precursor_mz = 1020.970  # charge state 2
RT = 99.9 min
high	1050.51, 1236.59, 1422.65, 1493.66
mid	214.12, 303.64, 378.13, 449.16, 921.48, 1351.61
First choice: AVDDFAADWESTQGRPYI
Assignment confidence: high
Close rivals: none
Chemical formula: C91H129N23O31
Calculated mass: 2039.9225 Da
Bonds covered: 6 of 17
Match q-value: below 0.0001
Protein: Fructose-6-phosphate aldolase (IGS65_005455, A0AAX1JZT7)
Species: Streptococcus mutans
Stretches of unproven order: A1-F5, S11-I18
Matched peaks: 921.48 y8; 1050.51 y9; 1236.59 y10; 1351.61 y11; 1422.65 y12; 1493.66 y13

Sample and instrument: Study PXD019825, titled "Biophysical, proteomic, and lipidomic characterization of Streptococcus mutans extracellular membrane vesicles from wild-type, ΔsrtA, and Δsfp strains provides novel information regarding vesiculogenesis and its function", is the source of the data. organism=Streptococcus mutans serotype C. Recorded for this sample: material: cytoplasmic membrane; medium: Terleckyj defined medium; genotype: sfp deletion. The enzyme used for digestion was trypsin. Run on Q Exactive HF.